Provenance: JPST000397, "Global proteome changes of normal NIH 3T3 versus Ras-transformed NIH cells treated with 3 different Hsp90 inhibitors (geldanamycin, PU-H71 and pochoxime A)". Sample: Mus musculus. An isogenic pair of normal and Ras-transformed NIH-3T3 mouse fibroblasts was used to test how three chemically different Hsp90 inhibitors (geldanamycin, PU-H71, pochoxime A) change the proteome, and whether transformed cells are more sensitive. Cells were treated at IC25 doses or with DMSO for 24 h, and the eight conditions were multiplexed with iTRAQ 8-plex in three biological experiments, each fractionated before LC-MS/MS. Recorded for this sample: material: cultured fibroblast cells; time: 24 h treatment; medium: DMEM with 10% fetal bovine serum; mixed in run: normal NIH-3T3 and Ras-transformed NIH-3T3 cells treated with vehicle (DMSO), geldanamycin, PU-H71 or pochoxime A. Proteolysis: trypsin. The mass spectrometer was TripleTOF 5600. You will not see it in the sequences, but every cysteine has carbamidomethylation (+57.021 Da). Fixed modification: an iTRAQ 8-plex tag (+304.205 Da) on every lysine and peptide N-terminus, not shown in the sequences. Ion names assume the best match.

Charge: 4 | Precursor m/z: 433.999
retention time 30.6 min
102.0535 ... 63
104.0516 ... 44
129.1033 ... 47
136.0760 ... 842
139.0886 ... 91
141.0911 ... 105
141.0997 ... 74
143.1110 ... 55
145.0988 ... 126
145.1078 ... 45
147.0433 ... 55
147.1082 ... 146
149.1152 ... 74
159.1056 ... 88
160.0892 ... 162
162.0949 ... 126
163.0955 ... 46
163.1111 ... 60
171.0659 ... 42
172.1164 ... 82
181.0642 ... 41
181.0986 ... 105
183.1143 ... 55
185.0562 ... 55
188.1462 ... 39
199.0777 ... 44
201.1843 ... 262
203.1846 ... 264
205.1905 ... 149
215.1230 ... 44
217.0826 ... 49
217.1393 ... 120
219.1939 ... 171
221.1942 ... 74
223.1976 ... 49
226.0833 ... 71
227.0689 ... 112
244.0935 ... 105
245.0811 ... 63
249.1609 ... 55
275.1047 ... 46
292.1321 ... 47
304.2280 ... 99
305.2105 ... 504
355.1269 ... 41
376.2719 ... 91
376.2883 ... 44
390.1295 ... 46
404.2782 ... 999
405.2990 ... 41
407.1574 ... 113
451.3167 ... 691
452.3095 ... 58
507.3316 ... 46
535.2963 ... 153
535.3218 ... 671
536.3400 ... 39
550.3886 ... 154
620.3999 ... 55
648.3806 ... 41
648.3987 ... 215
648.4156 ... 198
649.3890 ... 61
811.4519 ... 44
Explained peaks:
mz,ion
404.2782,b1
136.0760,Imm-Y
451.3167,y1
535.3218,b2
305.2105,tag ion
648.3987,b3
550.3886,y2
407.1574,internal YQD
244.0935,internal QD
102.0535,Imm-E
620.3999,a3
507.3316,a2
104.0516,Imm-M
376.2883,a1
Candidates, best first:
#1 VMIYQDEVK (very strong)
Mods: only the fixed ones
Elemental formula: C64[13C]14H129N17[15N]2O22S
Monoisotopic mass: 1731.9691 Da
Intensity explained: 52%
Protein: Caveolae-associated protein 1 (Cavin1, O54724)
Location: 155-163
Taxon: Mus musculus
Observed mass: 1731.967 Da
Order taken from the database: Y4-E7